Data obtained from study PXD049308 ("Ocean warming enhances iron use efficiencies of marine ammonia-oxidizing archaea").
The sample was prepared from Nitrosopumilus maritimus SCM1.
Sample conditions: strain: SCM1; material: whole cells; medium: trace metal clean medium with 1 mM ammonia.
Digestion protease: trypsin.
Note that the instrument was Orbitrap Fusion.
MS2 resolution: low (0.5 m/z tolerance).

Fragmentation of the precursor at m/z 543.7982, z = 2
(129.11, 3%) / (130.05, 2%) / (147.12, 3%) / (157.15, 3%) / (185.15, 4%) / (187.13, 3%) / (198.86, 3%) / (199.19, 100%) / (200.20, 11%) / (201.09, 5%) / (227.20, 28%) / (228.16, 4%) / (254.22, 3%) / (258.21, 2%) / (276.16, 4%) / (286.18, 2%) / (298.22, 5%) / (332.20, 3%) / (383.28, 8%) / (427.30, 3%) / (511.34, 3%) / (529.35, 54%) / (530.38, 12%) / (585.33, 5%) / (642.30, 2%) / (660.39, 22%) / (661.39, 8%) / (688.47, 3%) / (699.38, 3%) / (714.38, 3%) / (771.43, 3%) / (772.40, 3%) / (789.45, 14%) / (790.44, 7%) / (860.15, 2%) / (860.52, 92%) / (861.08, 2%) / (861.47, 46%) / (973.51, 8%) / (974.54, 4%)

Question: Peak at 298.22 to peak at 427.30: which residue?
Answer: The two peaks differ by 129.08; this matches glutamate (E), residue mass 129.04.

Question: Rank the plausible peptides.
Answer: LIAEMPGVEK
Conf.: very high, 99%

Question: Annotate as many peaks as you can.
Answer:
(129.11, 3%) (y1-H2O) / (130.05, 2%) (unassigned) / (147.12, 3%) (y1) / (157.15, 3%) (unassigned) / (185.15, 4%) (unassigned) / (187.13, 3%) (unassigned) / (198.86, 3%) (unassigned) / (199.19, 100%) (a2) / (200.20, 11%) (unassigned) / (201.09, 5%) (unassigned) / (227.20, 28%) (b2) / (228.16, 4%) (unassigned) / (254.22, 3%) (unassigned) / (258.21, 2%) (y2-H2O) / (276.16, 4%) (y2) / (286.18, 2%) (unassigned) / (298.22, 5%) (b3) / (332.20, 3%) (unassigned) / (383.28, 8%) (unassigned) / (427.30, 3%) (b4) / (511.34, 3%) (y5-H2O) / (529.35, 54%) (y5) / (530.38, 12%) (y5+i) / (585.33, 5%) (unassigned) / (642.30, 2%) (y6-H2O) / (660.39, 22%) (y6) / (661.39, 8%) (y6+i) / (688.47, 3%) (unassigned) / (699.38, 3%) (unassigned) / (714.38, 3%) (unassigned) / (771.43, 3%) (y7-H2O) / (772.40, 3%) (unassigned) / (789.45, 14%) (y7) / (790.44, 7%) (y7+i) / (860.15, 2%) (unassigned) / (860.52, 92%) (y8) / (861.08, 2%) (unassigned) / (861.47, 46%) (unassigned) / (973.51, 8%) (y9) / (974.54, 4%) (y9+i)

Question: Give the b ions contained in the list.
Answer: b2, b3 and b4.

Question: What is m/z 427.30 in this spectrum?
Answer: The ion b4 accounts for m/z 427.30: the first 4 residues (LIAE), charge 1+.